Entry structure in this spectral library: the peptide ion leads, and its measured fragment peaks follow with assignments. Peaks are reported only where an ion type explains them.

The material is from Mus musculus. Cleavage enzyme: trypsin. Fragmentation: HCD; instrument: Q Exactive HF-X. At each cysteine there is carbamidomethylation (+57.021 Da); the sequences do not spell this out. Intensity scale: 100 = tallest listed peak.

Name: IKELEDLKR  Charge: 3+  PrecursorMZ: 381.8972
- 102.056 = 50.1 [Imm-E]
- 112.087 = 16.6 [Imm-R-NH3]
- 175.119 = 77.7 [y1]
- 208.653 = 88.5 [y3++]
- 266.163 = 23.2 [y4++]
- 303.215 = 37.2 [y2]
- 416.300 = 26.7 [y3]
- 442.747 = 82.8 [y7-H2O++]
- 451.752 = 39.1 [y7++]
- 507.286 = 29.8 [y8-NH3++]
- 515.799 = 100.0 [y8++]
- 531.326 = 32.8 [y4]
- 660.372 = 42.8 [y5]
- 773.451 = 28.8 [y6]
- 902.492 = 23.9 [y7]
Reliability: very high

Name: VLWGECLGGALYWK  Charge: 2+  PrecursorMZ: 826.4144
- 129.102 = 11.2 [y1-H2O]
- 130.087 = 5.2 [y1-NH3]
- 136.076 = 6.3 [Imm-Y]
- 147.113 = 15.3 [y1]
- 159.092 = 100.0 [Imm-W]
- 185.165 = 33.6 [a2]
- 213.160 = 18.0 [b2]
- 228.134 = 10.8 [internal LGG]
- 244.109 = 10.2 [internal WG]
- 272.176 = 3.4 [internal LW-CO]
- 300.173 = 6.9 [internal LW]
- 333.193 = 27.6 [y2]
- 347.103 = 4.4 [internal GEC]
- 373.150 = 10.9 [internal WGE]
- 399.238 = 6.1 [b3]
- 456.261 = 7.1 [b4]
- 496.256 = 18.8 [y3]
- 533.182 = 4.5 [internal WGEC]
- 609.340 = 7.9 [y4]
- 680.375 = 3.5 [y5]
- 711.836 = 8.5 [y12-NH3++]
- 737.400 = 9.8 [y6]
- 794.419 = 38.9 [y7]
- 907.506 = 14.6 [y8]
- 1067.539 = 21.4 [y9]
- 1196.581 = 9.1 [y10]
- 1253.598 = 43.5 [y11]
- 1439.688 = 13.5 [y12]
Reliability: high